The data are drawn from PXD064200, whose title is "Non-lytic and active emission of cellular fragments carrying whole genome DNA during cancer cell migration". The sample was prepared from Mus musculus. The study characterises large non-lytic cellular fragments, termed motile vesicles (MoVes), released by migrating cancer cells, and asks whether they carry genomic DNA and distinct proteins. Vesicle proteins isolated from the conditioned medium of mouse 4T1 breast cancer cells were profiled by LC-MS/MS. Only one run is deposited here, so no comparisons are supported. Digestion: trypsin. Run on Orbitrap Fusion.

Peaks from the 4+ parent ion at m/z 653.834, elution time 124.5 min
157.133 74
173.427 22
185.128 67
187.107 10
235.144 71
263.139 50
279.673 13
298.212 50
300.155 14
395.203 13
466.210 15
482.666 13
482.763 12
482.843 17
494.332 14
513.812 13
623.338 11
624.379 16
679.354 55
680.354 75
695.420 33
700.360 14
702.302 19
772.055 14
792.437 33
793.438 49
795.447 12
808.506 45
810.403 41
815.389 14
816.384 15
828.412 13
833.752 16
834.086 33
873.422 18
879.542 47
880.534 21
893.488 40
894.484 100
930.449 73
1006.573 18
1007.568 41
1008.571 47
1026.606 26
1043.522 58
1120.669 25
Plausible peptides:
1. LADVDK(cm)DGLLDDEEFALANHLIK - 0.25
Precursor neutral mass: 2611.307 Da
Interpreted peaks: 624.38 -> y5, 695.42 -> y6, 808.51 -> y7, 879.54 -> y8, 1026.61 -> y9, 513.81 -> y9^2+, 833.75 -> y22^3+, 185.13 -> b2, 300.16 -> b3, 700.36 -> b6, 815.39 -> b7, 157.13 -> a2, 834.09 -> y22^3+ 13C